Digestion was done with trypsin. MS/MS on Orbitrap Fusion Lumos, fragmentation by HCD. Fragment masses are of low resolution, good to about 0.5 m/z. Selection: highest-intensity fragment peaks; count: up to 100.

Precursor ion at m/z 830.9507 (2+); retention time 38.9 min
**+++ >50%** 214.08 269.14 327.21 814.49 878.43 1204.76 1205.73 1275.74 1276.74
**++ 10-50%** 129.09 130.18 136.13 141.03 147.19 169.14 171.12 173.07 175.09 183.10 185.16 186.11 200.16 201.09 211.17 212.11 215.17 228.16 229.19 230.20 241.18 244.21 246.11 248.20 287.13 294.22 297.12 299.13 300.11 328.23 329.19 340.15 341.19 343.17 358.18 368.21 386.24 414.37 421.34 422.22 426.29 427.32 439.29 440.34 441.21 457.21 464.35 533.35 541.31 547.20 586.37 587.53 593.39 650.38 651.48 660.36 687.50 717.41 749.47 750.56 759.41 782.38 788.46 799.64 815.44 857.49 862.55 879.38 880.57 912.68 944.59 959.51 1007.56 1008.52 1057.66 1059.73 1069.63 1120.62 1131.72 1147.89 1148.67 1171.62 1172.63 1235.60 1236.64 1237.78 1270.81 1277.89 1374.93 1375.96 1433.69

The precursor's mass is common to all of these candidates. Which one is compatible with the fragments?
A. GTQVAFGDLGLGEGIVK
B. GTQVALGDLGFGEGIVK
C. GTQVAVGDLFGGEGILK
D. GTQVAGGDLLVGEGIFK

Final answer: D, GTQVAGGDLLVGEGIFK.

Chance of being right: 99%
Identified fragments: y1 147.19, y2 294.22, y4 464.35, y5 593.39, y6 650.38, y7 749.47, y8 862.55, y12 1204.76, y13 1275.74, y14 1374.93, b3 287.13, b4 386.24, b5 457.21, b2-H2O 141.03, b3-H2O 269.14, b4-H2O 368.21, b5-H2O 439.29, b5-NH3 440.34, b9-NH3 782.38, a4 358.18, y6 isotope 651.48, y13 isotope 1276.74, y14 isotope 1375.96